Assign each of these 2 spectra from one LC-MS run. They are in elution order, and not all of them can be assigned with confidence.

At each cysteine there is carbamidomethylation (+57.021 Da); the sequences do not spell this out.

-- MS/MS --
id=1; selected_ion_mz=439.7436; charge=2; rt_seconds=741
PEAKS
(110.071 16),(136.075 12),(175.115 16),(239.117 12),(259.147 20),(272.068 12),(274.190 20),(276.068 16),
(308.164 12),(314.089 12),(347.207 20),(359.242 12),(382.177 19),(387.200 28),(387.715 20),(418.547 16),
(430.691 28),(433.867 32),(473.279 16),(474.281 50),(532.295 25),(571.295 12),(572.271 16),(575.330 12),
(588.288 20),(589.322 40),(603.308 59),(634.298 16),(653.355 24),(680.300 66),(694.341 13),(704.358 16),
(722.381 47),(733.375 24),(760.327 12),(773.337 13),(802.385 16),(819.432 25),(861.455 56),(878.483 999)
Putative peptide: RFVEATR
Certainty: 0.90
Mass error: -4.9 ppm
Measured neutral mass: 877.473 Da
Explained peaks: 175.115 y1, 259.147 y2-NH3, 347.207 y3, 532.295 b4, 575.330 y5, 603.308 b5, 704.358 b6, 722.381 y6, 878.483 parent

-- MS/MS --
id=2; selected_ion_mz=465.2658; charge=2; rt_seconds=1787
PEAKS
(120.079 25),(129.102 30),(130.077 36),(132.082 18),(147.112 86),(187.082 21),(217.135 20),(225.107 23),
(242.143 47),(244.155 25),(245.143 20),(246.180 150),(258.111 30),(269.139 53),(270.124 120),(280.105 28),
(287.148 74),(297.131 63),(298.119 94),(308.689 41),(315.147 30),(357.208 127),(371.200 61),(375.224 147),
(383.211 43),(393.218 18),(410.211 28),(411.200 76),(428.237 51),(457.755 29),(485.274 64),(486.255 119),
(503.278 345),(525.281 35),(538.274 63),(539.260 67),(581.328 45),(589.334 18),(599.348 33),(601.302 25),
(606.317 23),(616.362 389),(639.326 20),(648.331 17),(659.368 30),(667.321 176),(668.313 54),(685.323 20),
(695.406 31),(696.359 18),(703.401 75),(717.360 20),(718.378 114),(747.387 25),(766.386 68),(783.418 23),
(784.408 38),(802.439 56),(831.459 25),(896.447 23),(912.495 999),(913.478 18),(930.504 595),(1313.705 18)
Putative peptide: unassigned
Measured neutral mass: 928.517 Da
A peptide near this m/z would explain some peaks: QWLQEVK (2+), giving 147.112 y1, 246.180 y2, 315.147 b2, 375.224 y3, 503.278 y4, 616.362 y5, 685.323 b5, 784.408 b6, 802.439 y6

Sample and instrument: Proteins were subjected to digestion with trypsin.